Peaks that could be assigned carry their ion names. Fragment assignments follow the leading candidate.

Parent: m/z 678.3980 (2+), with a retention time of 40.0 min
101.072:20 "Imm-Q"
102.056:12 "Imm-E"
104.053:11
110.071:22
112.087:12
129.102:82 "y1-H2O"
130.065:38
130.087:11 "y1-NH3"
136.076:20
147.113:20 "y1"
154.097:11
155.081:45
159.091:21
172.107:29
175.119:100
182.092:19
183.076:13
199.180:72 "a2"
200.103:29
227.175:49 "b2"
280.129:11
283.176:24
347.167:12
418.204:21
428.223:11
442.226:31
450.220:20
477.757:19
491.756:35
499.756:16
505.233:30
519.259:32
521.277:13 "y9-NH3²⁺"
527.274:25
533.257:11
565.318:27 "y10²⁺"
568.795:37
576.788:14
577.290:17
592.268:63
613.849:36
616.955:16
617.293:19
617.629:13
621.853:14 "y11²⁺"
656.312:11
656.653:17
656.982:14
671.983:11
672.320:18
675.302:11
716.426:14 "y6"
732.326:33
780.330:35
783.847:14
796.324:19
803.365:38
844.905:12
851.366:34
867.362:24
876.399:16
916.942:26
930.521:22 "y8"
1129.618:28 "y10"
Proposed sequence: ILAQDVAQLKEK (90%)
Mods: none
Elemental formula: C60H106N16O19
Theoretical neutral mass: 1354.7820 Da
Intensity explained: 24%
Taxon: Homo sapiens
Measured neutral mass: 1354.781 Da

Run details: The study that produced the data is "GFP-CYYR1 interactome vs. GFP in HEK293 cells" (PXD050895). Taxonomy: Homo sapiens. The protease here was trypsin. Instrument used: Q Exactive HF-X. Fragmentation used: HCD.